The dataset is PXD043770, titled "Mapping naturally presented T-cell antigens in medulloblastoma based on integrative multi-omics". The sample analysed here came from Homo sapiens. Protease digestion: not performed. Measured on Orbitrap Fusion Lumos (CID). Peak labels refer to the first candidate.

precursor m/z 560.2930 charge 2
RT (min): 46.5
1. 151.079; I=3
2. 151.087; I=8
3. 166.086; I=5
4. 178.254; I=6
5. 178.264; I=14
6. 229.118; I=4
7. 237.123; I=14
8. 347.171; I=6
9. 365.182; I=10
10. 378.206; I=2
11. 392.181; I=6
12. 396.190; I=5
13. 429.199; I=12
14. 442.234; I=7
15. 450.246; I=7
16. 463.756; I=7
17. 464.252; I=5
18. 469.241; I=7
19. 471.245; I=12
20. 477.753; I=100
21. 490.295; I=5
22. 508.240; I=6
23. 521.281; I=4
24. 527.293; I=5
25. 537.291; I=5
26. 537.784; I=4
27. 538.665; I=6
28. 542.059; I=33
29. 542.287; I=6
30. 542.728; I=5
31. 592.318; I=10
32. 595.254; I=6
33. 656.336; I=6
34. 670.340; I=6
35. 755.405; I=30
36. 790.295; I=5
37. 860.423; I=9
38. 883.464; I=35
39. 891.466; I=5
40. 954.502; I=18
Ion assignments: 166.09 = y1; 229.12 = b2; 429.20 = b4; 450.25 = y4; 469.24 = b10-NH3^2; 477.75 = b10^2; 521.28 = y5; 592.32 = y6; 670.34 = b7; 891.47 = y9; 954.50 = b10
Leading candidate: VEAEVAAGARF
Certainty: 90%
Alternatives: PVHHQAQRF 5%
Modifications: none | Theoretical neutral mass: 1118.5720 Da | Share of listed intensity explained: 40% | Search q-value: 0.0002 | From protein: Periaxin (PRX, Q9BXM0) | Observed mass: 1118.571 Da | Order not shown by the fragments: V1-E2, A3-E4, G8-R10
Likely interfering peptide: REIQEVQAF, 2+, precursor 560.29. Ions: 237.12 = y2; 365.18 = y3; 464.25 = y4; 527.29 = b4; 656.34 = b5; 755.41 = b6; 883.46 = b7